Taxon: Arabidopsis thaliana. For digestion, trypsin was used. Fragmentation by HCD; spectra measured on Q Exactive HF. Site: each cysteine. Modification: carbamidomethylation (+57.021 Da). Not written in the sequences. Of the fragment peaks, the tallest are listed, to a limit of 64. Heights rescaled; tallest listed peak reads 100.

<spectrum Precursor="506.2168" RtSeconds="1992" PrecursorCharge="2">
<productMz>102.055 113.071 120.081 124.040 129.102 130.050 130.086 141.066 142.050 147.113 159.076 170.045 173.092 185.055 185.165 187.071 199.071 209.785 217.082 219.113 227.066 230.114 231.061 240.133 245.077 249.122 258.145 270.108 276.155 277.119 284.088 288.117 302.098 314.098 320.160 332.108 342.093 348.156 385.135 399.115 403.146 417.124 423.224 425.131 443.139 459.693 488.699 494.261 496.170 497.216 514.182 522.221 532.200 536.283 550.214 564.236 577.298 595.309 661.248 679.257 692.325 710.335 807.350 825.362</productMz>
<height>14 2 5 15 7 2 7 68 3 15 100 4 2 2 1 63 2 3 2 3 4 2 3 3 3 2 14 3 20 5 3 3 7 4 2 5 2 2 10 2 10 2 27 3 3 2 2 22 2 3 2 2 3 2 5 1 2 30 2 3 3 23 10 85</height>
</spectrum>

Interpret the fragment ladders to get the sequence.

The precursor at m/z 506.2168 with charge 2+ has a neutral mass of 1010.419 Da.

Series: y; read from: C-terminus; start: water plus a proton (19.018):
y1 147.113: +128.095 = K
y2 276.155: +129.042 = E
y3 423.224: +147.069 = F
y4 494.261: +71.037 = A
y5 595.309: +101.048 = T
y6 710.335: +115.026 = D
y7 825.362: +115.027 = D
Between the last y ion and the whole peptide (MH+): 186.06 = perhaps W, or A + D, or E + G (order unknown)

b ions read from the N-terminal end; the starting point is a proton (1.007):
b(n) 187.071: +186.064 = perhaps W, or A + D, or E + G (order unknown)
b(n) 302.098: +115.027 = D
b(n) 417.124: +115.026 = D

The steps fix {186.064}DDTAFEK, where a mass stands for residues that they leave open.

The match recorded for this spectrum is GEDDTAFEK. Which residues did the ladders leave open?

186.064 Da is GE, whose residues add up to 186.064.
Peptide mass: 1010.419 Da (calculated).

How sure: 99%
Annotation:
  102.055 imm. E
  120.081 imm. F
  129.102 y1-H2O
  130.086 y1-NH3
  147.113 y1
  159.076 a2
  173.092 int TA
  187.071 b2
  199.071 int DT-H2O
  217.082 int DT
  219.113 int AF
  227.066 int ED-H2O
  231.061 int DD
  245.077 int ED
  249.122 int FE-CO
  258.145 y2-H2O
  270.108 int DTA-H2O
  276.155 y2
  277.119 int FE
  284.088 b3-H2O
  288.117 int DTA
  302.098 b3
  314.098 int DDT-H2O
  320.160 int TAF
  332.108 int DDT
  348.156 int AFE
  399.115 b4-H2O
  403.146 int DDTA
  417.124 b4
  423.224 y3
  494.261 y4
  497.216 parent-H2O++
  577.298 y5-H2O
  595.309 y5
  692.325 y6-H2O
  710.335 y6
  807.350 y7-H2O
  825.362 y7